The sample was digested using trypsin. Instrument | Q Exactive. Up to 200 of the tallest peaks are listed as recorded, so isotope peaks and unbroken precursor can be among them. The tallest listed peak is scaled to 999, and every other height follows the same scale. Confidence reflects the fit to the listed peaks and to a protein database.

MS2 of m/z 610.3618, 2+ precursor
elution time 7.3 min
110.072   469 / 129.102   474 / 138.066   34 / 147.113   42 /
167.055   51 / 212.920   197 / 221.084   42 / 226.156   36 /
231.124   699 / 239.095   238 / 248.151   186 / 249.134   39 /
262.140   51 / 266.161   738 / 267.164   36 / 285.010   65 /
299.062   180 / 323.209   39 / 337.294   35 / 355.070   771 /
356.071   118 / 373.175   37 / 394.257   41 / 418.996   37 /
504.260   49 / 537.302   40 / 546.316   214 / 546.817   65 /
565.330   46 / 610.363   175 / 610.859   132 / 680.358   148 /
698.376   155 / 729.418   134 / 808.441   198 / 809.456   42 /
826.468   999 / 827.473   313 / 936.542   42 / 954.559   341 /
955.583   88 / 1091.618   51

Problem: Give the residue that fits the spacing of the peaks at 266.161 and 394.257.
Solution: The gap is 128.096, which matches lysine (K), residue mass 128.095.

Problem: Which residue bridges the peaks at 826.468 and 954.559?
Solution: The distance between the peaks is 128.091, which fits the residue mass of lysine (K), 128.095.

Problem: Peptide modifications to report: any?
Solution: None.

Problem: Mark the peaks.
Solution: 147.11 = y1 +K, 262.14 = y2 +D, 504.26 = y4 +LE, 729.42 = y6 +PK, 826.47 = y7 +P, 954.56 = y8 +K, 1091.62 = y9 +H, 546.32 = y9(2+), 266.16 = b2 +KH, 394.26 = b3 +K, 537.30 = b9(2+), 129.10 = y1-18, 373.18 = y3-18, 808.44 = y7-18, 809.46 = y7-17, 936.54 = y8-18, 248.15 = b2-18, 249.13 = b2-17, 610.36 = precursor(2+), 226.16 = internal KP, 323.21 = internal KPP, 680.36 = internal PPKLED, 110.07 = immonium H, 267.16 = b2 isotope, 546.82 = y9(2+) isotope, 610.86 = precursor(2+) isotope, 827.47 = y7 isotope

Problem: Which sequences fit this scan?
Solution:
#1 KHKPPKLEDK | 99%

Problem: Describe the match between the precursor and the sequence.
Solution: The error is +0.5 ppm relative to the theoretical m/z of 610.3615.

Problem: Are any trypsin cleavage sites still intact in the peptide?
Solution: 2 in total, after K1 and K6.

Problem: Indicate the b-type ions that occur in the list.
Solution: b2, b3 and b9.